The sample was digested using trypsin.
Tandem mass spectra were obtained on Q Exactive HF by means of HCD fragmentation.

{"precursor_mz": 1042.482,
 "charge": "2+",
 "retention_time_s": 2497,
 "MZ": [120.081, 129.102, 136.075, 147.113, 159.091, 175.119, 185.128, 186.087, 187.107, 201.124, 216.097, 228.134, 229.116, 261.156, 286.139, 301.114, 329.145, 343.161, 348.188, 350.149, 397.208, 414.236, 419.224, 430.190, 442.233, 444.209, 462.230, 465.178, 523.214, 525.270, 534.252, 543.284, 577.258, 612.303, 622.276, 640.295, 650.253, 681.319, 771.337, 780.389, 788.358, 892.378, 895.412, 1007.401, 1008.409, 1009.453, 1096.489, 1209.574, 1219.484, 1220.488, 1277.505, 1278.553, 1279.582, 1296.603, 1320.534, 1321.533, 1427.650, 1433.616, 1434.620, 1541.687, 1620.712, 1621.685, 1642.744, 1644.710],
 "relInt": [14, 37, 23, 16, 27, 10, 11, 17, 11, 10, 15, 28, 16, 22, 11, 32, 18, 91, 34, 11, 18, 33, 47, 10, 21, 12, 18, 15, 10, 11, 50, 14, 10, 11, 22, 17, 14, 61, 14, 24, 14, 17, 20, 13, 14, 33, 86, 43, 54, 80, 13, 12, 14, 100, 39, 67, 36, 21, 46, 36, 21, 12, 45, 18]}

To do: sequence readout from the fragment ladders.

Precursor m/z 1042.482, charge 2+, neutral mass 2082.949 Da.

y ions in order from the C-terminus, measured from water plus a proton (19.018):
y1 147.113: +128.095 = K
y2 261.156: +114.043 = N
y3 348.188: +87.032 = S
y4 419.224: +71.036 = A
y5 534.252: +115.028 = D
y6 681.319: +147.067 = F
y7 780.389: +99.070 = V
y8 895.412: +115.023 = D
y9 1009.453: +114.041 = N
y10 1096.489: +87.036 = S
y11 1209.574: +113.085 = L/I
y12 1296.603: +87.029 = S
y13 1427.650: +131.047 = M
y14 1541.687: +114.037 = N
y15 1642.744: +101.057 = T
MH+ minus the last y ion: 441.21 = a gap, left open

b series | from N-terminus | start H+ (1.007):
b? 228.134: +227.127 = maybe A + R, or L/I + N, or Q + V; order not shown
b? 343.161: +115.027 = D
b? 442.233: +99.072 = V
b? 788.358: +346.125 = maybe C(+57.02) + W; order not shown

So far the sequence reads (227.127 Da)DVTNMSLSNDVFDASNK, with masses in place of the unread parts. I and L are not distinguished.

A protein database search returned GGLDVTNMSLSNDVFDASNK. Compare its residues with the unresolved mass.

GGL accounts for the 227.127 gap (calc. 227.127).
Total: 2082.953 Da calculated, 2082.949 Da from the precursor.

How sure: firm
Annotation: 147.11 -> y1 +K | 261.16 -> y2 +N | 348.19 -> y3 +S | 419.22 -> y4 +A | 534.25 -> y5 +D | 681.32 -> y6 +F | 780.39 -> y7 +V | 895.41 -> y8 +D | 1009.45 -> y9 +N | 1096.49 -> y10 +S | 1209.57 -> y11 +L | 1296.60 -> y12 +S | 1427.65 -> y13 +M | 1541.69 -> y14 +N | 1642.74 -> y15 +T | 228.13 -> b3 +GGL | 343.16 -> b4 +D | 442.23 -> b5 +V | 788.36 -> b8 +TNM | 129.10 -> y1-H2O | 1279.58 -> y12-NH3 | 525.27 -> b6-H2O | 640.30 -> b7-NH3 | 414.24 -> a5 | 201.12 -> VT internal | 216.10 -> TN internal | 229.12 -> LD internal | 286.14 -> GLD internal | 329.15 -> NDV internal | 430.19 -> DVTN internal | 120.08 -> Imm-F